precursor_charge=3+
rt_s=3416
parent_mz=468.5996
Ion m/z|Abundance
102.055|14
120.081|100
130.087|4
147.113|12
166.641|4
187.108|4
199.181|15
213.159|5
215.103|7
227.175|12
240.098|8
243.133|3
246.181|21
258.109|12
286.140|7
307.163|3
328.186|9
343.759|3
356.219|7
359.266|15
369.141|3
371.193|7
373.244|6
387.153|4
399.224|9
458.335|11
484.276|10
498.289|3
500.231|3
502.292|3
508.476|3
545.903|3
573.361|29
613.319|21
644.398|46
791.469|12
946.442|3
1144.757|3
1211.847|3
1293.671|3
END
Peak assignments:
ion	m/z
y1	147.113
y2	246.181
y3	359.266
y4	458.335
y5	573.361
y6	644.398
y7	791.469
b2	227.175
b3	356.219
b4	484.276
b5	613.319
y1-NH3	130.087
a2	199.181
internal-DV-CO	187.108
internal-VI	213.159
internal-DV	215.103
internal-EQ-H2O	240.098
internal-LE	243.133
internal-EQ	258.109
internal-ADV	286.140
internal-DVI	328.186
internal-EQE-H2O	369.141
internal-LEQ	371.193
internal-EQE	387.153
internal-ADVI	399.224
imm. E	102.055
imm. F	120.081
Call: LLEQEFADVIVK
Probability: 0.99
Elemental formula: C65H106N14O20
Theoretical neutral mass: 1402.7708 Da
Mass error: +4.4 ppm
Matched intensity: 91%
Order taken from the database: none

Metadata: The sample was sourced from Homo sapiens. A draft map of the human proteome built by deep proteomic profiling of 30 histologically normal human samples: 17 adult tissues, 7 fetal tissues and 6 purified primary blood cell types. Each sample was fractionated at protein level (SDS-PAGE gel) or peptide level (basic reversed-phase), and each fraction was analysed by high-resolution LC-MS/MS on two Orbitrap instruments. The sample: clinical group: histologically normal; time: adult; material: esophagus; extract: basic reversed-phase peptide fractionation; method: basic reversed-phase fractionation, LTQ Orbitrap Velos; fraction: 21. Proteins were cut into peptides with trypsin. The peptide ions were fragmented by HCD.